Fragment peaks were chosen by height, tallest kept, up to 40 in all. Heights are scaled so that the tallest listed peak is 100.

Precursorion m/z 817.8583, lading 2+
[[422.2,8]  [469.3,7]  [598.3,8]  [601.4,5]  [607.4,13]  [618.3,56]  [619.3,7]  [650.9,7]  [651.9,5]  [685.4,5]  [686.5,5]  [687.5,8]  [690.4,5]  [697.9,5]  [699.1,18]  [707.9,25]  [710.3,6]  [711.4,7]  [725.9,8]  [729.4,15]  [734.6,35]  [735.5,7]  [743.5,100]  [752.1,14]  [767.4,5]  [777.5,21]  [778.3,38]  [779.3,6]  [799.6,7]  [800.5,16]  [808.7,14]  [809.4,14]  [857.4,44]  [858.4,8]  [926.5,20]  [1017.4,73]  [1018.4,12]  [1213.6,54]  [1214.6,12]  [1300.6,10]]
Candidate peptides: {"TPENRC(+57.02)VC(+57.02)PVSNAM": "near certain"}
PTMs: carbamidomethylation on C6 and carbamidomethylation on C8; Molecular formula: C64H107N21O23S3; Calculated mass: 1633.7011 Da; Share of listed intensity explained: 69%; Backbone bonds with an ion: 8 of 13; Protein match: EGF-containing fibulin-like extracellular matrix protein 1 (EFEMP1, Q12805); Protein positions: 372-385; Order taken from the database: P2-R5, C6-V7, P9-V10
Marked peaks:
y4	422.2
b5	598.3
y6-NH3	601.4
b10++	607.4
y6	618.3
y6 iso1	619.3
b11++	650.9
b12++	707.9
b13++	743.5
y13++	767.4
y7	778.3
y7 iso1	779.3
precursor-H2O++	808.7
b7	857.4
b7 iso1	858.4
b8	1017.4
b8 iso1	1018.4
b10	1213.6
b10 iso1	1214.6
b11	1300.6

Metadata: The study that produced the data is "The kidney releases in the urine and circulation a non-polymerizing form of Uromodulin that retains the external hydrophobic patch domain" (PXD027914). The sample comes from Homo sapiens. Conditions of this sample: method: Orbitrap Fusion Lumos, chymotrypsin digest, CID. The proteins had been digested by chymotrypsin. Peptides were fragmented with CID. Fragment m/z values are accurate only to about 0.5.